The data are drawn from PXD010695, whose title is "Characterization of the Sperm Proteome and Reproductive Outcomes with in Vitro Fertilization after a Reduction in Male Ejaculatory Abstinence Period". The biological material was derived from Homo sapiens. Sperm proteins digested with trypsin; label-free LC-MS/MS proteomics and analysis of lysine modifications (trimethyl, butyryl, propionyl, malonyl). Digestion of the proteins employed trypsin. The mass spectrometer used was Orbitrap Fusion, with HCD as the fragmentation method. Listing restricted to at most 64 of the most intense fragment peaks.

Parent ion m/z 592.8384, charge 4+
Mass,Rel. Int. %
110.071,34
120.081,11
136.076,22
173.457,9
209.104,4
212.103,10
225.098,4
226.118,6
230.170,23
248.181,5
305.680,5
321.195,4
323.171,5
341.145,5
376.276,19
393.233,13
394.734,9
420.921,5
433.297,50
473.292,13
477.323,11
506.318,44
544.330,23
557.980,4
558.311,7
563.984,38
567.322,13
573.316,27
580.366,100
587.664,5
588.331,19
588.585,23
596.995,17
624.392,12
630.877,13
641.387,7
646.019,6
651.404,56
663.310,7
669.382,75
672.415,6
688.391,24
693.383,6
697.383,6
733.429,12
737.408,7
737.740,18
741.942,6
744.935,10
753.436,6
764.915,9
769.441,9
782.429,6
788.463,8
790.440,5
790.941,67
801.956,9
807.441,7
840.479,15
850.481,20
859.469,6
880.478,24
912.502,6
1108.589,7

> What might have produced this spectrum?
(+229.16)-YLYPNIDK(+229.16)DHAFGK(+229.16) [high, 99%]

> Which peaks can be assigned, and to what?
580.366  y3
669.382  b3
790.941  b9^2
651.404  y4
433.297  y2
506.318  b2
110.071  imm. H
573.316  b10^3
688.391  y8^2
880.478  b5
588.585  p-NH3^4
230.170  tag ion
136.076  imm. Y
850.481  y11^2
376.276  y1
588.331  p-H2O^4
596.995  b11^3
393.233  b1
567.322  y11^3
630.877  y7^2
473.292  DK(+229.16) internal
733.429  b8^2
120.081  imm. F
212.103  PN internal
744.935  y9^2
394.734  y5^2
801.956  y10^2
788.463  y5
1108.589  b7
641.387  a3
646.019  b12^3
782.429  b9-NH3^2
912.502  PNIDK(+229.16)D internal
859.469  b10^2
420.921  y7^3
209.104  HA internal

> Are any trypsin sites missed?
Uncut after K8; total 1.